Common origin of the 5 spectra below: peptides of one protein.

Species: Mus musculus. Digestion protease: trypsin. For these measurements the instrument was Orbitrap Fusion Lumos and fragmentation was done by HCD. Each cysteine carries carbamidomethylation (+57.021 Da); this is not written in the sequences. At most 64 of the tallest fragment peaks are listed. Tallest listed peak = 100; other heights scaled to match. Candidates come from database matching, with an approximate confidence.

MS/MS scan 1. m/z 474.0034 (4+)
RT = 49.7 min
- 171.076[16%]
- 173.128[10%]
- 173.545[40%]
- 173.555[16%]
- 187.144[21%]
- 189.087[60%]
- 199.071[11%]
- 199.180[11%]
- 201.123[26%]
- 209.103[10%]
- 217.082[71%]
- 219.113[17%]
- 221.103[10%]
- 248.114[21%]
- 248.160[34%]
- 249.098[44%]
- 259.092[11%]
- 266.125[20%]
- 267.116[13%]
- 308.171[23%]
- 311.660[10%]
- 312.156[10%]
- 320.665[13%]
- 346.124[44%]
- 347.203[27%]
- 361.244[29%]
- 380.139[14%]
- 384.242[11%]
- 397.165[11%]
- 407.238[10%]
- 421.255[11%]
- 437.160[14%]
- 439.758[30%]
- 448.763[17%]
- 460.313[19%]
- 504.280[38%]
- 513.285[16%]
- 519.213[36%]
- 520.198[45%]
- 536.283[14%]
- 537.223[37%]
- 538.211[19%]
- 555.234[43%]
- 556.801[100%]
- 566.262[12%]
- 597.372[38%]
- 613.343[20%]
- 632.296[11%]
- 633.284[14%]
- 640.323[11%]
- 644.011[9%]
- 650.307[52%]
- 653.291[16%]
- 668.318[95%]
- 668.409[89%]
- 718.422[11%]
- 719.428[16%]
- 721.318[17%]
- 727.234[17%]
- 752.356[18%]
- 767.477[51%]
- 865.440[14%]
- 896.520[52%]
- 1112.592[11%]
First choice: QHMGTLLSEEVAHVLTK
Match confidence: 0.99
Matched peaks:
- 171.076[16%] <?>
- 173.128[10%] <int. LS-CO>
- 173.545[40%] <?>
- 173.555[16%] <?>
- 187.144[21%] <?>
- 189.087[60%] <int. SE-CO>
- 199.071[11%] <int. SE-H2O>
- 199.180[11%] <?>
- 201.123[26%] <int. LS>
- 209.103[10%] <int. AH>
- 217.082[71%] <int. SE>
- 219.113[17%] <?>
- 221.103[10%] <?>
- 248.114[21%] <b_2-H2O>
- 248.160[34%] <y_2>
- 249.098[44%] <b_2-NH3>
- 259.092[11%] <int. EE>
- 266.125[20%] <b_2>
- 267.116[13%] <?>
- 308.171[23%] <int. VAH>
- 311.660[10%] <?>
- 312.156[10%] <?>
- 320.665[13%] <?>
- 346.124[44%] <int. SEE>
- 347.203[27%] <?>
- 361.244[29%] <y_3>
- 380.139[14%] <b_3-NH3>
- 384.242[11%] <y_7++>
- 397.165[11%] <b_3>
- 407.238[10%] <int. VAHV>
- 421.255[11%] <int. AHVL>
- 437.160[14%] <b_4-NH3>
- 439.758[30%] <y_8-H2O++>
- 448.763[17%] <y_8++>
- 460.313[19%] <y_4>
- 504.280[38%] <y_9-H2O++>
- 513.285[16%] <y_9++>
- 519.213[36%] <?>
- 520.198[45%] <?>
- 536.283[14%] <?>
- 537.223[37%] <b_5-H2O>
- 538.211[19%] <b_5-NH3>
- 555.234[43%] <b_5>
- 556.801[100%] <y_10++>
- 566.262[12%] <?>
- 597.372[38%] <y_5>
- 613.343[20%] <y_11++>
- 632.296[11%] <?>
- 633.284[14%] <?>
- 640.323[11%] <a_6>
- 644.011[9%] <?>
- 650.307[52%] <b_6-H2O>
- 653.291[16%] <?>
- 668.318[95%] <b_6>
- 668.409[89%] <y_6>
- 718.422[11%] <?>
- 719.428[16%] <?>
- 721.318[17%] <?>
- 727.234[17%] <?>
- 752.356[18%] <?>
- 767.477[51%] <y_7>
- 865.440[14%] <b_16-NH3++>
- 896.520[52%] <y_8>
- 1112.592[11%] <y_10>

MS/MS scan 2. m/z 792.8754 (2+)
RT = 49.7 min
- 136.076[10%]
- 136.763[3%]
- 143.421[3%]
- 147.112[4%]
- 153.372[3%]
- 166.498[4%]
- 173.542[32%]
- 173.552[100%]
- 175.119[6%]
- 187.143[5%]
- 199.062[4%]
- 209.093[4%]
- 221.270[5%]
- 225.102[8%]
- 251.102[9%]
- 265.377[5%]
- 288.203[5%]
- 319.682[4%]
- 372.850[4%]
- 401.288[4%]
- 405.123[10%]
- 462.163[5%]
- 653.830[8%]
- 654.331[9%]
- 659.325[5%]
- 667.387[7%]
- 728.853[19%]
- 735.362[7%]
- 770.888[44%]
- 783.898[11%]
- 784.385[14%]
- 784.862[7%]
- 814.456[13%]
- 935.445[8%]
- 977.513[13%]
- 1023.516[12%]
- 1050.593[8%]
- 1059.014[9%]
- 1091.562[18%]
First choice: DYSQNYFHEILR
Match confidence: 0.99
Matched peaks:
- 136.076[10%] <imm. Y>
- 136.763[3%] <?>
- 143.421[3%] <?>
- 147.112[4%] <?>
- 153.372[3%] <?>
- 166.498[4%] <?>
- 173.542[32%] <?>
- 173.552[100%] <?>
- 175.119[6%] <y_1>
- 187.143[5%] <?>
- 199.062[4%] <?>
- 209.093[4%] <?>
- 221.270[5%] <?>
- 225.102[8%] <?>
- 251.102[9%] <a_2>
- 265.377[5%] <?>
- 288.203[5%] <y_2>
- 319.682[4%] <?>
- 372.850[4%] <?>
- 401.288[4%] <y_3>
- 405.123[10%] <?>
- 462.163[5%] <?>
- 653.830[8%] <y_10++>
- 654.331[9%] <y_10++ M+1>
- 659.325[5%] <?>
- 667.387[7%] <y_5>
- 728.853[19%] <?>
- 735.362[7%] <y_11++>
- 770.888[44%] <?>
- 783.898[11%] <?>
- 784.385[14%] <?>
- 784.862[7%] <?>
- 814.456[13%] <y_6>
- 935.445[8%] <?>
- 977.513[13%] <y_7>
- 1023.516[12%] <?>
- 1050.593[8%] <?>
- 1059.014[9%] <?>
- 1091.562[18%] <y_8>

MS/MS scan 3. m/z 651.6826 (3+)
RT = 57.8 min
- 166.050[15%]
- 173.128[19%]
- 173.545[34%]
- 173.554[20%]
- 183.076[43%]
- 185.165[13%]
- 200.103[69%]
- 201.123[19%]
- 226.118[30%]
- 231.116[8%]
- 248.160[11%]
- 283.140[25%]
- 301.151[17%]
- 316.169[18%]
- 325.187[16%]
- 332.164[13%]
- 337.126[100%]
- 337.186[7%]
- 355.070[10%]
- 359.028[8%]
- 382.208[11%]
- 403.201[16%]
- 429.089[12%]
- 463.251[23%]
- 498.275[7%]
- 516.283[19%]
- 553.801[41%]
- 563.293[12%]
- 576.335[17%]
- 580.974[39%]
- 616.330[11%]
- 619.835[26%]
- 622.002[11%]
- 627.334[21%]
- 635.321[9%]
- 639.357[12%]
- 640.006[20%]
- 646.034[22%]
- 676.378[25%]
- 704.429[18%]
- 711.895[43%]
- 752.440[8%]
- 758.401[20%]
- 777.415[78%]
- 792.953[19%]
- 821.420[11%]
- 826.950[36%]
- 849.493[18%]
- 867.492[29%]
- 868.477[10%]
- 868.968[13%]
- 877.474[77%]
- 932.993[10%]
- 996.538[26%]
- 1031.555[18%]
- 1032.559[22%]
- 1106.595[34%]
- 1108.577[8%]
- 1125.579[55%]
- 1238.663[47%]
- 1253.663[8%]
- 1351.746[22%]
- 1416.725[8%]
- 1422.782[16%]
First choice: AQTVMALLEEYKLSQTK
Match confidence: 0.99
Matched peaks:
- 166.050[15%] <?>
- 173.128[19%] <int. TV-CO>
- 173.545[34%] <?>
- 173.554[20%] <?>
- 183.076[43%] <b_2-NH3>
- 185.165[13%] <?>
- 200.103[69%] <b_2>
- 201.123[19%] <int. TV>
- 226.118[30%] <?>
- 231.116[8%] <int. VM>
- 248.160[11%] <y_2>
- 283.140[25%] <b_3-H2O>
- 301.151[17%] <b_3>
- 316.169[18%] <int. MAL>
- 325.187[16%] <?>
- 332.164[13%] <int. TVM>
- 337.126[100%] <?>
- 337.186[7%] <?>
- 355.070[10%] <?>
- 359.028[8%] <?>
- 382.208[11%] <b_4-H2O>
- 403.201[16%] <int. TVMA>
- 429.089[12%] <?>
- 463.251[23%] <y_4>
- 498.275[7%] <?>
- 516.283[19%] <?>
- 553.801[41%] <?>
- 563.293[12%] <y_9++>
- 576.335[17%] <y_5>
- 580.974[39%] <?>
- 616.330[11%] <?>
- 619.835[26%] <y_10++>
- 622.002[11%] <?>
- 627.334[21%] <?>
- 635.321[9%] <?>
- 639.357[12%] <?>
- 640.006[20%] <?>
- 646.034[22%] <?>
- 676.378[25%] <y_11++>
- 704.429[18%] <y_6>
- 711.895[43%] <y_12++>
- 752.440[8%] <?>
- 758.401[20%] <?>
- 777.415[78%] <y_13++>
- 792.953[19%] <?>
- 821.420[11%] <?>
- 826.950[36%] <y_14++>
- 849.493[18%] <?>
- 867.492[29%] <y_7>
- 868.477[10%] <?>
- 868.968[13%] <y_15-NH3++>
- 877.474[77%] <y_15++>
- 932.993[10%] <y_16-NH3++>
- 996.538[26%] <y_8>
- 1031.555[18%] <?>
- 1032.559[22%] <?>
- 1106.595[34%] <?>
- 1108.577[8%] <?>
- 1125.579[55%] <y_9>
- 1238.663[47%] <y_10>
- 1253.663[8%] <?>
- 1351.746[22%] <y_11>
- 1416.725[8%] <?>
- 1422.782[16%] <y_12>
Another precursor seems to contribute: LVPQVYFPEQIHDVIR/3 at m/z 651.69, with y_5 639.357, y_6 752.440, y_9 1106.595, y_10 1253.663, y_11 1416.725

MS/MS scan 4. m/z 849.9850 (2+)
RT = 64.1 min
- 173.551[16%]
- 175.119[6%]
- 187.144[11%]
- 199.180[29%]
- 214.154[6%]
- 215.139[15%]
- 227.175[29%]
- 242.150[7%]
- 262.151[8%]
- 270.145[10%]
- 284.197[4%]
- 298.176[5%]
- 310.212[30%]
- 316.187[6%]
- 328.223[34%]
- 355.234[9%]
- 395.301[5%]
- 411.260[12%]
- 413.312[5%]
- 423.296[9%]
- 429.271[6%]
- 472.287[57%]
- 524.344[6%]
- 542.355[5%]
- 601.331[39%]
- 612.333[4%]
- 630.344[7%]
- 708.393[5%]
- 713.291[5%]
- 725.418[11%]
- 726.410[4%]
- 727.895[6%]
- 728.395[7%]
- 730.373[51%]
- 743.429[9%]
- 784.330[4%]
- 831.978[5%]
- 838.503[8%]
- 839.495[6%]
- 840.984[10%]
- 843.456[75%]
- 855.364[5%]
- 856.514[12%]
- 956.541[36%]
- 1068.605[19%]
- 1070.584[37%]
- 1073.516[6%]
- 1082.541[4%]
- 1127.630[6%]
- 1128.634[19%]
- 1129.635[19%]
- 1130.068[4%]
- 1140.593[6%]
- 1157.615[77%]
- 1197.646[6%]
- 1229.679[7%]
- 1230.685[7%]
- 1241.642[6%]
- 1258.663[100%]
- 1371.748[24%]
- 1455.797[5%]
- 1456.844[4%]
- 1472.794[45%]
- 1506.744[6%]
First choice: ILTLTSNLLEEPLSR
Match confidence: 0.99
Matched peaks:
- 173.551[16%] <?>
- 175.119[6%] <y_1>
- 187.144[11%] <int. LT-CO>
- 199.180[29%] <a_2>
- 214.154[6%] <?>
- 215.139[15%] <int. LT>
- 227.175[29%] <b_2>
- 242.150[7%] <?>
- 262.151[8%] <y_2>
- 270.145[10%] <?>
- 284.197[4%] <?>
- 298.176[5%] <int. PLS>
- 310.212[30%] <b_3-H2O>
- 316.187[6%] <int. TLT>
- 328.223[34%] <b_3>
- 355.234[9%] <?>
- 395.301[5%] <?>
- 411.260[12%] <?>
- 413.312[5%] <?>
- 423.296[9%] <b_4-H2O>
- 429.271[6%] <int. LTLT>
- 472.287[57%] <y_4>
- 524.344[6%] <b_5-H2O>
- 542.355[5%] <b_5>
- 601.331[39%] <y_5>
- 612.333[4%] <?>
- 630.344[7%] <?>
- 708.393[5%] <?>
- 713.291[5%] <?>
- 725.418[11%] <b_7-H2O>
- 726.410[4%] <?>
- 727.895[6%] <y_13-H2O++>
- 728.395[7%] <y_13-NH3++>
- 730.373[51%] <y_6>
- 743.429[9%] <b_7>
- 784.330[4%] <?>
- 831.978[5%] <?>
- 838.503[8%] <b_8-H2O>
- 839.495[6%] <b_8-NH3>
- 840.984[10%] <precursor-H2O++>
- 843.456[75%] <y_7>
- 855.364[5%] <?>
- 856.514[12%] <b_8>
- 956.541[36%] <y_8>
- 1068.605[19%] <?>
- 1070.584[37%] <y_9>
- 1073.516[6%] <?>
- 1082.541[4%] <?>
- 1127.630[6%] <?>
- 1128.634[19%] <?>
- 1129.635[19%] <?>
- 1130.068[4%] <?>
- 1140.593[6%] <y_10-NH3>
- 1157.615[77%] <y_10>
- 1197.646[6%] <?>
- 1229.679[7%] <?>
- 1230.685[7%] <?>
- 1241.642[6%] <y_11-NH3>
- 1258.663[100%] <y_11>
- 1371.748[24%] <y_12>
- 1455.797[5%] <?>
- 1456.844[4%] <?>
- 1472.794[45%] <y_13>
- 1506.744[6%] <?>

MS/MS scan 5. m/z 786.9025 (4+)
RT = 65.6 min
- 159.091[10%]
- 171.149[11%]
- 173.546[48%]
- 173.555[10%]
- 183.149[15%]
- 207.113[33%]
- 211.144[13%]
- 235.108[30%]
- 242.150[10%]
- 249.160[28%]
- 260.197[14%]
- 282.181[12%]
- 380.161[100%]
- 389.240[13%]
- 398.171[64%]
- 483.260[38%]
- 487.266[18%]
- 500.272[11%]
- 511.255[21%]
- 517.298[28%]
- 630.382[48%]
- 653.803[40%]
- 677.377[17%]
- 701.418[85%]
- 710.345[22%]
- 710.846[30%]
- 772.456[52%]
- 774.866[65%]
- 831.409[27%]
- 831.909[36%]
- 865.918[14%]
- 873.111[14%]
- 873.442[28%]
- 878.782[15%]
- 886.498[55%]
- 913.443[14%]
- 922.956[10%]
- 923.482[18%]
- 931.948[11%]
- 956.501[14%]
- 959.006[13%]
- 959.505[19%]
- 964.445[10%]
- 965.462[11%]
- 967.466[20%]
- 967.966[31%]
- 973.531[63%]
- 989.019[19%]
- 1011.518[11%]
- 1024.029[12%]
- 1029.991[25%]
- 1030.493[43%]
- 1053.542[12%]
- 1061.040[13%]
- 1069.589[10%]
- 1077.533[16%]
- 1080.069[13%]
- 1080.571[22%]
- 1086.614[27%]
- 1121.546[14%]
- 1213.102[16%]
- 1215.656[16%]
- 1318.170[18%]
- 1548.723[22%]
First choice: FSYIPLATCHFHINDLELSNAALQELK
Match confidence: 0.99
Matched peaks:
- 159.091[10%] <?>
- 171.149[11%] <?>
- 173.546[48%] <?>
- 173.555[10%] <?>
- 183.149[15%] <int. IP-CO>
- 207.113[33%] <a_2>
- 211.144[13%] <int. IP>
- 235.108[30%] <b_2>
- 242.150[10%] <int. LQ>
- 249.160[28%] <?>
- 260.197[14%] <y_2>
- 282.181[12%] <int. PLA>
- 380.161[100%] <b_3-H2O>
- 389.240[13%] <y_3>
- 398.171[64%] <b_3>
- 483.260[38%] <a_4>
- 487.266[18%] <y_9++>
- 500.272[11%] <y_4-NH3>
- 511.255[21%] <b_4>
- 517.298[28%] <y_4>
- 630.382[48%] <y_5>
- 653.803[40%] <?>
- 677.377[17%] <?>
- 701.418[85%] <y_6>
- 710.345[22%] <?>
- 710.846[30%] <?>
- 772.456[52%] <y_7>
- 774.866[65%] <?>
- 831.409[27%] <?>
- 831.909[36%] <?>
- 865.918[14%] <?>
- 873.111[14%] <?>
- 873.442[28%] <?>
- 878.782[15%] <y_23+++>
- 886.498[55%] <y_8>
- 913.443[14%] <?>
- 922.956[10%] <?>
- 923.482[18%] <?>
- 931.948[11%] <?>
- 956.501[14%] <y_9-NH3>
- 959.006[13%] <?>
- 959.505[19%] <?>
- 964.445[10%] <?>
- 965.462[11%] <b_16++>
- 967.466[20%] <?>
- 967.966[31%] <?>
- 973.531[63%] <y_9>
- 989.019[19%] <?>
- 1011.518[11%] <?>
- 1024.029[12%] <?>
- 1029.991[25%] <b_17++>
- 1030.493[43%] <b_17++ M+1>
- 1053.542[12%] <?>
- 1061.040[13%] <?>
- 1069.589[10%] <y_10-NH3>
- 1077.533[16%] <b_18-H2O++>
- 1080.069[13%] <?>
- 1080.571[22%] <?>
- 1086.614[27%] <y_10>
- 1121.546[14%] <?>
- 1213.102[16%] <?>
- 1215.656[16%] <y_11>
- 1318.170[18%] <?>
- 1548.723[22%] <?>

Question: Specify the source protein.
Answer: Interferon-induced very large GTPase 1 (Gvin1, Q80SU7).